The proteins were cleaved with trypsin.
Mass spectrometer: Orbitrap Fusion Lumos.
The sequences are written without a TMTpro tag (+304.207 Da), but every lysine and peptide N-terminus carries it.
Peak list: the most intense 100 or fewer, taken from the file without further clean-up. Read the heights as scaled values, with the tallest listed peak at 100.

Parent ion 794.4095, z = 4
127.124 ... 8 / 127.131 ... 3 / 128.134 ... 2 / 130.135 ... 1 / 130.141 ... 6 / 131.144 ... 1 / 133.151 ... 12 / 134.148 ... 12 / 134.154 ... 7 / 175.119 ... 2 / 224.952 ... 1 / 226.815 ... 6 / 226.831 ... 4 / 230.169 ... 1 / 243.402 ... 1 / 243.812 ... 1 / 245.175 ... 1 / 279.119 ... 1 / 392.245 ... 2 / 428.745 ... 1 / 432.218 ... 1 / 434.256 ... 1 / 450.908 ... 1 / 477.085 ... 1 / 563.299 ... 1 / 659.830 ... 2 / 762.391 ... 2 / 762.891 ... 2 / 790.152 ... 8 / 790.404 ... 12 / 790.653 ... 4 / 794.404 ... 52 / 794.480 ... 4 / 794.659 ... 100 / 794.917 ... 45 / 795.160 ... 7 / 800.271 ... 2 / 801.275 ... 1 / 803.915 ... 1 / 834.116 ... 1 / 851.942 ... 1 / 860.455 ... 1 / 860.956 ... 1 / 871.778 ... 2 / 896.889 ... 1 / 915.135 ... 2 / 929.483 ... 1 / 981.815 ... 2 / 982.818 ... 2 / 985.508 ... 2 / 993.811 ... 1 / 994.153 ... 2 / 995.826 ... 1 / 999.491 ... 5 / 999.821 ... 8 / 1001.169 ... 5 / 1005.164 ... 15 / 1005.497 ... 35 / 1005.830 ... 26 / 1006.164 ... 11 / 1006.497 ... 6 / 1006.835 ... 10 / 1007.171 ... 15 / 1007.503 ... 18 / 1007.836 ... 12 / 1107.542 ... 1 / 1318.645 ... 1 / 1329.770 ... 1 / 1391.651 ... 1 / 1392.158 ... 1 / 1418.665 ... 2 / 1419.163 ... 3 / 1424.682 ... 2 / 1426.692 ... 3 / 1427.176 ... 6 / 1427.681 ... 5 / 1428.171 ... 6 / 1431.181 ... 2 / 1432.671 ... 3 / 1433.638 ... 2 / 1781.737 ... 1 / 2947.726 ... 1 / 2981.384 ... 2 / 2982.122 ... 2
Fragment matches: y1 = 175.119, y3 = 432.218, y10^2 = 803.915, y11^2 = 860.455, y15^2 = 1107.542, b1 = 434.256, b2 = 563.299, b8 = 1318.645, b8^2 = 659.830, b17^3 = 915.135, y11-NH3^2 = 851.942, prec-NH3^4 = 790.152, prec^4 = 794.404, reporter ion = 127.124, reporter ion = 127.131, reporter ion = 128.134, reporter ion = 130.135, reporter ion = 130.141, reporter ion = 131.144, reporter ion = 133.151, reporter ion = 134.148, reporter ion = 134.154, prec-NH3^4 isotope = 790.404, prec-NH3^4 2nd isotope = 790.653, prec^4 isotope = 794.659, prec^4 2nd isotope = 794.917, y11^2 isotope = 860.956
Matches:
#1 EELERENNHLKEQQNGWQER - highly likely, 90%
Modified residues: only the fixed ones
Calculated mass: 3173.6099 Da
Precursor mass error: -0.3 ppm
Explained intensity: 52%
Bond coverage: 8 of 19
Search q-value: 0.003
Neutral mass: 3173.609 Da
Residues whose order the peaks leave open: L3-R5, E6-N8, K11-W17, Q18-E19